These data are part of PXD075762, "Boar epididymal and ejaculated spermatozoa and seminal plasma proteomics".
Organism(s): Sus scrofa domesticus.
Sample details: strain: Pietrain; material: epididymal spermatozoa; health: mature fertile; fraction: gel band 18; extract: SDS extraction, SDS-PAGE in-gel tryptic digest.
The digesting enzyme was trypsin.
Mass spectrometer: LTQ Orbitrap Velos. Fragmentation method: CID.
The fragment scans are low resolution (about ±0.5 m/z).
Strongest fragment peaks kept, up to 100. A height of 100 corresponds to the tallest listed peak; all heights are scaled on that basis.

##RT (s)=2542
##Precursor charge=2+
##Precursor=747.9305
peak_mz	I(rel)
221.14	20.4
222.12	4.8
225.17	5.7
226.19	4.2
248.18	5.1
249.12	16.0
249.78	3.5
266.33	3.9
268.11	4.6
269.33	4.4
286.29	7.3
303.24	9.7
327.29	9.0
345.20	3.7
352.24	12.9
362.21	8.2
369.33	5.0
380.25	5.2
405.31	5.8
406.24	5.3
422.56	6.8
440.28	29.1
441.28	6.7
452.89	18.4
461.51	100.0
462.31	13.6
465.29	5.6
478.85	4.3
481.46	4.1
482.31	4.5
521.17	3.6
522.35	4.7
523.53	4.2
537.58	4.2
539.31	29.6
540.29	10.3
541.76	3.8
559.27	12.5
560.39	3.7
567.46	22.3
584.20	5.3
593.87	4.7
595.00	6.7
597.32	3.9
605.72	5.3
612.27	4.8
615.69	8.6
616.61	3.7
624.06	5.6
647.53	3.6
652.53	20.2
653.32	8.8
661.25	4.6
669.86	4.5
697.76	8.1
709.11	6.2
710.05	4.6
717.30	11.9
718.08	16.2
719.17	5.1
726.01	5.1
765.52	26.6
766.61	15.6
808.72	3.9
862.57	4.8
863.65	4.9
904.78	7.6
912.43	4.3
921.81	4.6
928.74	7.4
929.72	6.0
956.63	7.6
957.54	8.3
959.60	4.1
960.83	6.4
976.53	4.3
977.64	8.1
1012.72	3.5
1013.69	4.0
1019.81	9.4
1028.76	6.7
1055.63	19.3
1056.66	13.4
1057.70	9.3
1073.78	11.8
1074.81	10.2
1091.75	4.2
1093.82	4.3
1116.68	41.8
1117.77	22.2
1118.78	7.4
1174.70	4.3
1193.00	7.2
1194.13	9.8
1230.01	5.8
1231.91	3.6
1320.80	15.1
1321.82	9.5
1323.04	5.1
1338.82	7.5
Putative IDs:
- TFLPDRLLVHQR, 50%
- TFLPDRLIVHQR, 50%
Mass alone cannot separate the I and L versions.
Precursor neutral mass: 1493.846 Da
Annotation, taking the likeliest candidate: 221.14 a2; 249.12 b2; 303.24 y2; 362.21 b3; 440.28 y3; 461.51 y7²⁺; 522.35 y4-NH3; 539.31 y4; 540.29 y4+i; 567.46 y9²⁺; 652.53 y5; 697.76 y11²⁺; 765.52 y6; 766.61 y6+i; 956.63 b8; 1055.63 b9; 1056.66 b9+i; 1116.68 y9-NH3; 1117.77 y9-NH3+i; 1174.70 b10-H2O; 1320.80 b11; 1321.82 b11+i